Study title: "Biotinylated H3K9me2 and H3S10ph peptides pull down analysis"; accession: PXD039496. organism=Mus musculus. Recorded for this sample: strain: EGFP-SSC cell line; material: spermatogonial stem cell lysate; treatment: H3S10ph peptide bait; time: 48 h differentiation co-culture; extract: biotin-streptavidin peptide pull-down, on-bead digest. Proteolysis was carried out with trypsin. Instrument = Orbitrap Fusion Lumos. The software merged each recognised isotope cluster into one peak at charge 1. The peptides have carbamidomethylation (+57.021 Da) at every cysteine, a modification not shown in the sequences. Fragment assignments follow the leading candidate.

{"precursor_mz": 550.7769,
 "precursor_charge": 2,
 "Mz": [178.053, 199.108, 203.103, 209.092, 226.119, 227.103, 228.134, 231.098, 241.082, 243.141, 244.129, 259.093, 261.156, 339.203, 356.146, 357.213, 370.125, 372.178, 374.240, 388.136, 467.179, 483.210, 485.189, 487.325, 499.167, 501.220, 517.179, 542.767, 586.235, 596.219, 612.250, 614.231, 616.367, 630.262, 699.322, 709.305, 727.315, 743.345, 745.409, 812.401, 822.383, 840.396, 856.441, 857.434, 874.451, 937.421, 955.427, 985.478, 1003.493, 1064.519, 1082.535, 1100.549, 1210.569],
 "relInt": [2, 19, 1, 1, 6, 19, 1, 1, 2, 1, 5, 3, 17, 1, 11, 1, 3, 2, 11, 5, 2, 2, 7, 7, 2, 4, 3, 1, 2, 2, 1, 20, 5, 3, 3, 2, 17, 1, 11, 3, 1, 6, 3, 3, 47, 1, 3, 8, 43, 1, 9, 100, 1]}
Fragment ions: y2 (261.156) | y3 (374.240) | y4 (487.325) | y5 (616.367) | y6 (745.409) | y7 (874.451) | y8 (1003.493) | b2 (227.103) | b3 (356.146) | b4 (485.189) | b5 (614.231) | b6 (727.315) | b7 (840.396) | y2-NH3 (244.129) | y3-NH3 (357.213) | y7-H2O (856.441) | y7-NH3 (857.434) | y8-H2O (985.478) | b2-H2O (209.092) | b4-H2O (467.179) | b5-H2O (596.219) | b6-H2O (709.305) | b7-H2O (822.383) | b8-NH3 (937.421) | a2 (199.108) | a5 (586.235) | a6 (699.322) | a7 (812.401) | precursor (1100.549) | int LN (228.134) | int EE-CO (231.098) | int EE-H2O (241.082) | int EE (259.093) | int EEE-H2O (370.125) | int EEI (372.178) | int EEE (388.136) | int EEEI (501.220) | int EEEE (517.179)
Ranking:
1) PEEEEILNK, 99%
Formula: C47H77N11O19
Calculated mass: 1099.5397 Da
Mass error: -0.4 ppm
Intensity explained: 92%
Protein: Small ribosomal subunit protein eS8 (Rps8, P62242)
Taxon: Mus musculus
Observed mass: 1099.539 Da